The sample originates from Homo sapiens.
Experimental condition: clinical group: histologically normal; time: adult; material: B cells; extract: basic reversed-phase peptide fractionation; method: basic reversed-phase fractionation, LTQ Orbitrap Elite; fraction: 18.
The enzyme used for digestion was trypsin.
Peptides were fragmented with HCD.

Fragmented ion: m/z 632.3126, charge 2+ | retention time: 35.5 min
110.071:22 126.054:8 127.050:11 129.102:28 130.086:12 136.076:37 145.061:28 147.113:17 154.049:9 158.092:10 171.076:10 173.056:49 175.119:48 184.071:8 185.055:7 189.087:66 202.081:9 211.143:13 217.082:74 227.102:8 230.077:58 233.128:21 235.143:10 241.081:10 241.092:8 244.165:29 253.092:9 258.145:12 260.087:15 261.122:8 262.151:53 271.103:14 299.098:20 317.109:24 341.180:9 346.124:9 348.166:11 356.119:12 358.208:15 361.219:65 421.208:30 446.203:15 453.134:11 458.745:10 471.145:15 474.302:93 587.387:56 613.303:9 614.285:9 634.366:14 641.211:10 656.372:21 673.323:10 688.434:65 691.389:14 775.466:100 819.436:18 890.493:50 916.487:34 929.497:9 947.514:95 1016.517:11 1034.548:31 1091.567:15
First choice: DGGSGN[Deamidated]STIIVSR (0.99)
Molecular formula: C50H86N16O22 | Mass error: +0.3 ppm | Bonds covered: 11 of 12 | From protein: E3 ubiquitin-protein ligase HUWE1 (HUWE1, Q7Z6Z7) | Residues: 2359-2371 | Taxon: Homo sapiens | Order not shown by the fragments: D1-G2
Ions assigned: 175.119 y1; 262.151 y2; 361.219 y3; 474.302 y4; 587.387 y5; 688.434 y6; 775.466 y7; 890.493 y8; 947.514 y9; 1034.548 y10; 1091.567 y11; 173.056 b2; 230.077 b3; 317.109 b4; 158.092 y1-NH3; 929.497 y9-H2O; 299.098 b4-H2O; 356.119 b5-H2O; 471.145 b6-H2O; 145.061 a2; 202.081 a3; 171.076 internal ST-H2O; 189.087 internal ST; 260.087 internal SGN[Deamidated]